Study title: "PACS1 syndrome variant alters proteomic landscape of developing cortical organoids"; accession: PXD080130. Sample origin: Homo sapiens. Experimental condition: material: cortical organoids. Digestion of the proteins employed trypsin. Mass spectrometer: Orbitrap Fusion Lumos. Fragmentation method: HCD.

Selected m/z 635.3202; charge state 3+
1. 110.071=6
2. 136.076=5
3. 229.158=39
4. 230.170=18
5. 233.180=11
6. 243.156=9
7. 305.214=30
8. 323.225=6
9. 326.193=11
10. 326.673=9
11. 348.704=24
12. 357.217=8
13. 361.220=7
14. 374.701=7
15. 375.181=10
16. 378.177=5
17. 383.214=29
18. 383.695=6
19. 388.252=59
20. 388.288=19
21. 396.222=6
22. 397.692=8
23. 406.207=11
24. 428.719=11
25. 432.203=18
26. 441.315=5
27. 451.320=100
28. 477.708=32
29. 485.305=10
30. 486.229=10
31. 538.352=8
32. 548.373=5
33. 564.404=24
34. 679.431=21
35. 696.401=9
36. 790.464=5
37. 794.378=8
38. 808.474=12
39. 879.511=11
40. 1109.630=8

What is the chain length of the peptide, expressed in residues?
Residues: 11.

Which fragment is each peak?
451.320 = y1 +K[+304.2071]; 564.404 = y2 +I; 679.431 = y3 +D; 808.474 = y4 +E; 879.511 = y5 +A; 486.229 = b1 +[+304.2071]-T[+79.9663]; 794.378 = b4 +PPN; 790.464 = y4-H2O; 485.305 = b2-H3PO4; 696.401 = b4-H3PO4; 305.214 = cleaved tag

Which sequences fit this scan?
[+304.2071]-T[+79.9663]PPNC[+57.0215]AAEDIK[+304.2071] 99%

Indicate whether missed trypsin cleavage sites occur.
None present.

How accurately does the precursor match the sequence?
The calculated m/z equals 635.3209; accordingly, the error equals -1.0 ppm.

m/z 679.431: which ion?
Identity of m/z 679.431: y3 - the last 3 residues (DIK), charge 1+.

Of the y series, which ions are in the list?
y1, y2, y3, y4 and y5.